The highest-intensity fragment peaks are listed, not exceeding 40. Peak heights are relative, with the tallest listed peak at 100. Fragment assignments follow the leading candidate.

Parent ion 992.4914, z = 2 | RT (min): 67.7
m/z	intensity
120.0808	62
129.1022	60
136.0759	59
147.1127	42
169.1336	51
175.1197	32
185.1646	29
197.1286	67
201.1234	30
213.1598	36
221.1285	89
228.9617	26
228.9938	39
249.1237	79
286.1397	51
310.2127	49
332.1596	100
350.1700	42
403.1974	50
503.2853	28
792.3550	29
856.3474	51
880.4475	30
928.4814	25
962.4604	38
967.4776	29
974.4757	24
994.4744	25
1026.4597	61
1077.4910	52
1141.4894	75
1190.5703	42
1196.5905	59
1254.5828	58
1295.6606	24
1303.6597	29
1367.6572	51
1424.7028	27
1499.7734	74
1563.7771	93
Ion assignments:
147.1127  y1 +K
856.3474  y8
1026.4597  y10 +GI
1141.4894  y11 +D
1254.5828  y12 +I
1367.6572  y13 +L
1563.7771  y15 +PV
249.1237  b2 +TF
350.1700  b3 +T
129.1022  y1-H2O
792.3550  y8-CH4SO
962.4604  y10-CH4SO
1077.4910  y11-CH4SO
1190.5703  y12-CH4SO
1303.6597  y13-CH4SO
1499.7734  y15-CH4SO
332.1596  b3-H2O
403.1974  b4-H2O
221.1285  a2
169.1336  PV-CO internal
185.1646  VL-CO internal
197.1286  PV internal
213.1598  VL internal
286.1397  IDG internal
310.2127  PVL internal
120.0808  imm(F)
Possible identities:
#1 TFTAPVLIDGIAM(+15.99)GSESMK 80%
#2 TFTAPVLIDGIAMGSESM(+15.99)K 15%
The peaks do not settle the modification site.

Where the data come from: Sample conditions: organism: Metallosphaera javensis and Candidatus Micrarchaeota ARM-1; material: whole cells; treatment: co-culture with symbiont ARM-1. Protease: trypsin. MS/MS on Orbitrap Exploris 480, fragmentation by HCD.